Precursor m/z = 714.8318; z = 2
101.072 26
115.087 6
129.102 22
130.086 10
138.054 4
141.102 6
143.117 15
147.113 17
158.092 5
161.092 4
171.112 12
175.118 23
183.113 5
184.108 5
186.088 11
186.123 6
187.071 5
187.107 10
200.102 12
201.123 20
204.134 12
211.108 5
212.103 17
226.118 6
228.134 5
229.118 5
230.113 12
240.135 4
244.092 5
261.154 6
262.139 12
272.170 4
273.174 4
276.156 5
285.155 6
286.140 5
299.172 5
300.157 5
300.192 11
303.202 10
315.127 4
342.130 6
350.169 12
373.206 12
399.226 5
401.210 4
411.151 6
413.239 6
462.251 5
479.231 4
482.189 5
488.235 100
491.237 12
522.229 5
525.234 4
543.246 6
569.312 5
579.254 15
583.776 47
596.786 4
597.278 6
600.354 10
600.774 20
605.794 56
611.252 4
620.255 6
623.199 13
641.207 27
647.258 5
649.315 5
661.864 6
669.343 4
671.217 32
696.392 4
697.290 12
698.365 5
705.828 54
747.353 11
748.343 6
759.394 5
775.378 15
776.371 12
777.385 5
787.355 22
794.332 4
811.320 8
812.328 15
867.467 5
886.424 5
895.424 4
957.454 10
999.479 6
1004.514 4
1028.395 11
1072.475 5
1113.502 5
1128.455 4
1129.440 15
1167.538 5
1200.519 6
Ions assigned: 129.102 is y1-18, 130.086 is y1-17, 147.113 is y1, 186.123 is y2-18, 187.107 is y2-17, 201.123 is a2, 204.134 is y2, 211.108 is b2-18, 228.134 is int VGA, 229.118 is b2, 244.092 is int GAD, 286.140 is b3, 315.127 is int GADA, 479.231 is y9^2, 522.229 is y5, 525.234 is b6-18, 543.246 is b6, 600.774 is y12^2, 705.828 is parent-18^2, 787.355 is y7, 886.424 is y8, 957.454 is y9, 1072.475 is y10, 1200.519 is y12
Leading candidate: EVGADAVAH(cam)GC(cam)TGK, very low
Observed mass: 1427.649 Da

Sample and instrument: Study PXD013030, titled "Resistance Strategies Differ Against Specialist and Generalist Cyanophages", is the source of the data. Peptides were produced with trypsin as the protease. The instrument in this experiment was Q Exactive; ions were fragmented by HCD.